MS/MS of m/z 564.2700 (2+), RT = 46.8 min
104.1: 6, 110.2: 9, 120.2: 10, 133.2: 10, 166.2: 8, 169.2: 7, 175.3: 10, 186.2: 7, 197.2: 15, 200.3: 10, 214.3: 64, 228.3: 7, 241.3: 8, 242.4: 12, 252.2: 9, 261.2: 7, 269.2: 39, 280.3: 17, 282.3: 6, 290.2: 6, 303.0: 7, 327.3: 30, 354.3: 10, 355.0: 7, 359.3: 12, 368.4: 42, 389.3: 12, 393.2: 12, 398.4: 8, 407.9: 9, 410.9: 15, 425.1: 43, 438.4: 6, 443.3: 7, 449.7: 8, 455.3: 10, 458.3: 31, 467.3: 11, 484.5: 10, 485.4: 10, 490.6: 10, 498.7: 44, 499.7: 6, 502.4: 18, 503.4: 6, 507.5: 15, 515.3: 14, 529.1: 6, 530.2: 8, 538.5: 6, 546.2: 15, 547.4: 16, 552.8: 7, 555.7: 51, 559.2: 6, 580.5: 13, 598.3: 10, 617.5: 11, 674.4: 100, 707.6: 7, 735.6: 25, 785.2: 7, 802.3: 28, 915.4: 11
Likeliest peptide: MHESLHLFN, probability 0.99
Modified residues: none
Molecular formula: C50H74N14O14S
Theoretical neutral mass: 1126.5230 Da
Matched intensity: 36%
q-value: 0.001
Cleavage: one end was not made by the enzyme
Peak identities: H immonium at 110.2; F immonium at 120.2; y1 at 133.2; a2 at 241.3; b2 at 269.2; y2 at 280.3; b6++ at 368.4; y3 at 393.2; b3 at 398.4; b7++ at 425.1; b4-H2O at 467.3; y8++ or b8++ at 498.7; y4 at 530.2; precursor-H2O++ at 555.7; b5-H2O at 580.5; b5 at 598.3; b6 at 735.6

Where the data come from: Species listed for the study: Homo sapiens and Mus musculus. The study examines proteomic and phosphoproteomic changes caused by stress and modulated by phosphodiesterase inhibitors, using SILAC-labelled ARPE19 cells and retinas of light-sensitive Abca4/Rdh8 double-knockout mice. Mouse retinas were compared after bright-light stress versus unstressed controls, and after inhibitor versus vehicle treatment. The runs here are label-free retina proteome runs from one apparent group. Sample conditions: genotype: Abca4-/-Rdh8-/- double knockout; material: retina. The sample was digested using trypsin. MS2 spectra: HCD, acquired on Orbitrap Fusion Lumos. Fragment masses are of low resolution, good to about 0.5 m/z.